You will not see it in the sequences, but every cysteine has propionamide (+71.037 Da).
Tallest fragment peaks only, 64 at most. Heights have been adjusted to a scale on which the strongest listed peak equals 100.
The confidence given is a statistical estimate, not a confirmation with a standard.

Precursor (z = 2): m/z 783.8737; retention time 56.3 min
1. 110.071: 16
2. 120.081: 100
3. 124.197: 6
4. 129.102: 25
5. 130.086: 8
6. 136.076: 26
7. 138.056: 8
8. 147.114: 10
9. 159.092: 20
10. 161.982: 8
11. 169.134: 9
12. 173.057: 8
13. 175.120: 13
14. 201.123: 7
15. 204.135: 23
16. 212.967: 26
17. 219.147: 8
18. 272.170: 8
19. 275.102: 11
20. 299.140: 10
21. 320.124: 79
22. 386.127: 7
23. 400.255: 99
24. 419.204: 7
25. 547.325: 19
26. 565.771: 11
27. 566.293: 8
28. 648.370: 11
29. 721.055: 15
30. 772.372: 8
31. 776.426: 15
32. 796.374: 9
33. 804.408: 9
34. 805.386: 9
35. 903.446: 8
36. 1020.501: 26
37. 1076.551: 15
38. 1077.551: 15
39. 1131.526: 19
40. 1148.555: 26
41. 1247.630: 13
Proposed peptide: DGFVQDEGATFPVGK
Confidence in the match: 0.99
Elemental formula: C70H103N17O24
Calculated mass: 1565.7362 Da
Precursor error: -2.1 ppm
Explained intensity: 63%
Bonds covered: 10 of 14
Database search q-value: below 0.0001
Ion assignments: 120.081 (imm F), 129.102 (y1-H2O), 130.086 (y1-NH3), 147.114 (y1), 173.057 (b2), 204.135 (y2), 320.124 (b3), 400.255 (y4), 547.325 (y5), 565.771 (y11-H2O++), 648.370 (y6), 776.426 (y8), 1020.501 (y10), 1131.526 (y11-NH3), 1148.555 (y11), 1247.630 (y12)

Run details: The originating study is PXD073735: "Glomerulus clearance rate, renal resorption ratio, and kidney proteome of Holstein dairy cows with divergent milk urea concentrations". This one is from Bos taurus. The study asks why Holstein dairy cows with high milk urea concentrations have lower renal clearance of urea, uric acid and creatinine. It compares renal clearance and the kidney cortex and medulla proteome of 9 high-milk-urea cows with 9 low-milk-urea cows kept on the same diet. The sample: strain: German Holstein; material: kidney cortex and medulla; medium: total mixed ration, 15% crude protein. The digesting enzyme was trypsin. Measured on Q Exactive HF.